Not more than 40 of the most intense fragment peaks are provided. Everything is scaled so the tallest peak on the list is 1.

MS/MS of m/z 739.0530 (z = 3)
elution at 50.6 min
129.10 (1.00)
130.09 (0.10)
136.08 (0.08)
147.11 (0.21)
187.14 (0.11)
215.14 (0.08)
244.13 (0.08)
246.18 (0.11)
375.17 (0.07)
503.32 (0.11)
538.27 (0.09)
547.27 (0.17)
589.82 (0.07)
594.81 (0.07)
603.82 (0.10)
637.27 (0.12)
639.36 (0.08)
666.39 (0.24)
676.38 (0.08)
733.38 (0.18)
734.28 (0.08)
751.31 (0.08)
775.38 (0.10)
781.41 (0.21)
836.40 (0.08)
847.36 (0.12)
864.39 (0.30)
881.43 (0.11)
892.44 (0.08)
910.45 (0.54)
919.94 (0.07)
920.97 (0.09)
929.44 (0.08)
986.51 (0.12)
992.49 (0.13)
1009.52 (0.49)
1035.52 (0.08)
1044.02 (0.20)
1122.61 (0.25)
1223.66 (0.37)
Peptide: KDMFDNLKTLVEDYGSLVK
Estimated confidence: near certain, 99%
Modified residues: none | Precursor mass error: +5.8 ppm | Backbone bonds with an ion: 15 of 18 | Protein match: Conserved hypothetical archaeal protein (MMP1646, Q6LWR1) | Protein's organism: Methanococcus maripaludis | Precursor neutral mass: 2214.137 Da
Peak assignments: y1-H2O+ = 129.10 | y1-NH3+ = 130.09 | Imm-Y = 136.08 | y1+ = 147.11 | y4-NH3++ = 215.14 | b2+ = 244.13 | y2+ = 246.18 | b3+ = 375.17 | y5+ = 503.32 | b9-H2O++ = 538.27 | b9++ = 547.27 | b10-H2O++ = 594.81 | b10++ = 603.82 | b5+ = 637.27 | y6+ = 666.39 | y12++ = 676.38 | p-NH3+++ = 733.38 | b6-NH3+ = 734.28 | b6+ = 751.31 | b13++ = 775.38 | y7+ = 781.41 | a7+ = 836.40 | b7+ = 864.39 | y8-H2O+ = 892.44 | y8+ = 910.45 | b16-H2O++ = 919.94 | y17++ = 986.51 | b8+ = 992.49 | y9+ = 1009.52 | y18-NH3++ = 1035.52 | y18++ = 1044.02 | y10+ = 1122.61 | y11+ = 1223.66

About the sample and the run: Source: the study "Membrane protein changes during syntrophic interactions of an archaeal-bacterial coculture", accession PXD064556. The study covers Nitratidesulfovibrio vulgaris str. Hildenborough and Methanococcus maripaludis S2. The proteins underwent trypsin digestion. MS instrument: Orbitrap Exploris 480 | fragmentation: HCD.